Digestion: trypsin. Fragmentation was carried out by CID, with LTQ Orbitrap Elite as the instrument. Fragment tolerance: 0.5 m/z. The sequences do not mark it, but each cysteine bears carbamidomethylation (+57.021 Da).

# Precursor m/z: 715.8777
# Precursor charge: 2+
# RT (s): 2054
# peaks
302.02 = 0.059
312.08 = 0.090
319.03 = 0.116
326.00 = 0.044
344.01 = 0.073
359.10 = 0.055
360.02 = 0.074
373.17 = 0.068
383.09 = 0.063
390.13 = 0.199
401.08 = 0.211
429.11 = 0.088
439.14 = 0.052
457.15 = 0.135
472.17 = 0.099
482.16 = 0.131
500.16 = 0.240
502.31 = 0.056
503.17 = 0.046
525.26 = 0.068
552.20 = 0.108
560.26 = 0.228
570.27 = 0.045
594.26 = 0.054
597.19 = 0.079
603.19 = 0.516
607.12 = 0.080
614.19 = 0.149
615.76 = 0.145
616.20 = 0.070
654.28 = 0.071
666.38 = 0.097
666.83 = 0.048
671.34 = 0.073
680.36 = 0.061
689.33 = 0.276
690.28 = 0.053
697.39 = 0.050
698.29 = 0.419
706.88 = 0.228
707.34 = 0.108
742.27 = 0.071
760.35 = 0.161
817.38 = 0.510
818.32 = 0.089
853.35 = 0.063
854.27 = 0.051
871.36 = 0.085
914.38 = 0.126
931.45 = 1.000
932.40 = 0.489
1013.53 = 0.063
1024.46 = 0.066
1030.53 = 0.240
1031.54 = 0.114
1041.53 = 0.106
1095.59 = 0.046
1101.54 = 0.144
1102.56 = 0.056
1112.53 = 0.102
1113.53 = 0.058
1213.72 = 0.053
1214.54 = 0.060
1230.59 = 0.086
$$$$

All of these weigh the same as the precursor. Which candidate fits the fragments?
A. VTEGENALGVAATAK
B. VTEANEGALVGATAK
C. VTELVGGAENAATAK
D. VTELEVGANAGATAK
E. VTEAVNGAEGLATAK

The answer is VTEAVNGAEGLATAK, option E.

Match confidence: 99%
Peak identities: 312.08 -> b3-H2O, 319.03 -> y3, 383.09 -> b4-H2O, 390.13 -> y4, 401.08 -> b4, 457.15 -> y10-H2O++, 472.17 -> a5, 482.16 -> b5-H2O, 500.16 -> b5, 560.26 -> y6, 597.19 -> b6-NH3, 614.19 -> b6, 615.76 -> y13++, 654.28 -> b7-NH3, 666.38 -> y14++, 689.33 -> y7, 690.28 -> y7 iso1, 706.88 -> precursor-H2O++, 742.27 -> b8, 760.35 -> y8, 817.38 -> y9, 818.32 -> y9 iso1, 853.35 -> b9-H2O, 871.36 -> b9, 914.38 -> y10-NH3, 931.45 -> y10, 932.40 -> y10 iso1, 1024.46 -> b11-NH3, 1030.53 -> y11, 1031.54 -> y11 iso1, 1041.53 -> b11, 1095.59 -> b12-NH3, 1101.54 -> y12, 1102.56 -> y12 iso1, 1112.53 -> b12, 1113.53 -> b12 iso1, 1230.59 -> y13